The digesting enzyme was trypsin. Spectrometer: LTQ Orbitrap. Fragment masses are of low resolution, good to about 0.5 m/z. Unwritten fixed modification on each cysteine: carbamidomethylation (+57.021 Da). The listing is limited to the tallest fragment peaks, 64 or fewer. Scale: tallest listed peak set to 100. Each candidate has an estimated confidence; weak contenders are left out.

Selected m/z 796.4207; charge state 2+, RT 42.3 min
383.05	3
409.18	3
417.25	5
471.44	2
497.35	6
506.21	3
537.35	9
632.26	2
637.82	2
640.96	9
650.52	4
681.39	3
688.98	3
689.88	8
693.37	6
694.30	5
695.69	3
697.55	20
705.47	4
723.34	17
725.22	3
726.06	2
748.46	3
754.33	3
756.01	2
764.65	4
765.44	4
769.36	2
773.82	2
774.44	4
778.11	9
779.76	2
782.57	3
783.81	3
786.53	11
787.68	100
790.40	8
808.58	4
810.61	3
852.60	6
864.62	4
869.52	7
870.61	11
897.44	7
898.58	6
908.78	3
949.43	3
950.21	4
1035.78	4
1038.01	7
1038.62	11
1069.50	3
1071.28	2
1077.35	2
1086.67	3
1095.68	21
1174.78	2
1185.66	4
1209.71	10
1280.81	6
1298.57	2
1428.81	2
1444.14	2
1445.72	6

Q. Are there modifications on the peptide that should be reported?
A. Modified: yes (oxidation on M14).

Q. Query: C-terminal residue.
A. Residue: lysine (K).

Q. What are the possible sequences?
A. VVIANGPAFGCVLM(ox)K (secure)

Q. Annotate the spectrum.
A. 506.21: y4+, 723.34: y6+, 870.61: y7+, 471.44: y8++, 1038.62: y9+, 1095.68: y10+, 1209.71: y11+, 640.96: y12++, 697.55: y13++, 497.35: b5+, 869.52: b9+, 1086.67: b11+, 1185.66: b12+, 1445.72: b14+, 537.35: b6-NH3+, 1428.81: b14-NH3+, 787.68: parent-H2O++

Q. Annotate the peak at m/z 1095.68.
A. The peak at m/z 1095.68 belongs to y10+, i.e. the last 10 residues (GPAFGCVLMK), charge 1+.

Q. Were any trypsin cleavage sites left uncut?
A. Missed sites: 0.

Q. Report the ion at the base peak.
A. The ion parent-H2O++ gives the peak at m/z 787.68; it corresponds to the whole peptide after loss of water.

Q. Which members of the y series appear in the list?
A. y4, y6, y7, y8, y9, y10, y11, y12 and y13.